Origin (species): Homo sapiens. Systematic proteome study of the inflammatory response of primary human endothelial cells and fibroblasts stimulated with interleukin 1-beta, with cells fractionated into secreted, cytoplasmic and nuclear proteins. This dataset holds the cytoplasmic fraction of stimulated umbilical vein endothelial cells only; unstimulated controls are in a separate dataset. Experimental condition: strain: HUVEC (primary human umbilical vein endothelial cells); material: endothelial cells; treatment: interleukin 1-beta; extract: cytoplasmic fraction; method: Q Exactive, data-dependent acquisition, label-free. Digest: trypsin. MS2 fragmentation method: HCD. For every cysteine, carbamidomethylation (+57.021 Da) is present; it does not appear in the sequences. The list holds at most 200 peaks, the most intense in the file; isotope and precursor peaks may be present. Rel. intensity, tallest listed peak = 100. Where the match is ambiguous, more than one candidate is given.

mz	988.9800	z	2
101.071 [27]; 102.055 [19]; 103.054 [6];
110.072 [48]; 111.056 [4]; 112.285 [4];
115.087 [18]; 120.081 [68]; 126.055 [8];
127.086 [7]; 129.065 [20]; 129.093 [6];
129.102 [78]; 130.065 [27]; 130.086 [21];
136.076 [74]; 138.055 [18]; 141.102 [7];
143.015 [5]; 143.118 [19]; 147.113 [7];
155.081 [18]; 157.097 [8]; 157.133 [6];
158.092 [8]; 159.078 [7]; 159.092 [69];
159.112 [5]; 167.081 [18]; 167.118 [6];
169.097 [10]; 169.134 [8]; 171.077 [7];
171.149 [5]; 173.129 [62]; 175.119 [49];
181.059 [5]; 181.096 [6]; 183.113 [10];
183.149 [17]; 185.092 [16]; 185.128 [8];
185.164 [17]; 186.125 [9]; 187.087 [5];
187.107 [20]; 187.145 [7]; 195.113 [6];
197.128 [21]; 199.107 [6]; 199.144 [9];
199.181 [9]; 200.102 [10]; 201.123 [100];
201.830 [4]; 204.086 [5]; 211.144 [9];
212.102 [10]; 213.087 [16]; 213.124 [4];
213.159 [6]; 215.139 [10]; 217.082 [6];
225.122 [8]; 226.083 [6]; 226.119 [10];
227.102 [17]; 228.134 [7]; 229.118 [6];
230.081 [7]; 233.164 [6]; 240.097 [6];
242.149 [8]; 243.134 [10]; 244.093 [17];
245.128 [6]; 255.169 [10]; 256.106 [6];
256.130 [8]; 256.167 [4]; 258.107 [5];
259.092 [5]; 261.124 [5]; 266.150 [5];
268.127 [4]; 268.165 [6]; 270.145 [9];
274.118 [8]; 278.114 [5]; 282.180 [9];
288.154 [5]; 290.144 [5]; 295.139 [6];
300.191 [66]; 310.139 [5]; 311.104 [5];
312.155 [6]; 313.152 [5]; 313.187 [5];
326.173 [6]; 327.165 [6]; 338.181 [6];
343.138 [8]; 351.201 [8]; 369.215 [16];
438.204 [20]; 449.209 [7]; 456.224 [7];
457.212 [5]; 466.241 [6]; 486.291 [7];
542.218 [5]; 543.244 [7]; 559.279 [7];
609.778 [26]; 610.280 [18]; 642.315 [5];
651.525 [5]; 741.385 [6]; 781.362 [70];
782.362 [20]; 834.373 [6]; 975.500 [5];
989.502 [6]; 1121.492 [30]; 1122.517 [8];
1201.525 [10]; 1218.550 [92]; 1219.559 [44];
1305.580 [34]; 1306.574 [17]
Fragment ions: 175.12 y(1), 338.18 y(2), 466.24 y(3), 781.36 y(5), 1121.49 y(9), 1218.55 y(10), 609.78 y(10)++, 1305.58 y(11), 201.12 b(2), 300.19 b(3), 486.29 b(5), 158.09 y(1)-NH3, 449.21 y(3)-NH3, 1201.53 y(10)-NH3, 183.11 b(2)-H2O, 282.18 b(3)-H2O, 741.39 b(7)-H2O, 173.13 a(2), 129.07 int(AG), 141.10 int(PA-CO), 157.10 int(SP-CO), 159.11 int(VS-CO), 167.08 int(SP-H2O), 167.12 int(PP-CO), 169.10 int(PA), 171.15 int(VV-CO), 185.09 int(SP), 185.16 int(LV-CO), 187.11 int(VS), 195.11 int(PP), 199.14 int(VV), 213.16 int(LV), 226.12 int(PAG), 240.10 int(EQ-H2O), 244.09 int(AGD), 256.11 int(SW-H2O), 258.11 int(EQ), 266.15 int(PPA), 274.12 int(SW), 101.07 Q immonium, 102.06 E immonium, 136.08 Y immonium, 159.09 W immonium, 610.28 y(10)++ 13C, 782.36 y(5) 13C, 1219.56 y(10) 13C, 1306.57 y(11) 13C
ID: SLVVSWSPPAGDWEQYR
Conf.: 99%
Modified residues: none
From protein: Receptor-type tyrosine-protein phosphatase beta (PTPRB, P23467)
Measured neutral mass: 1975.945 Da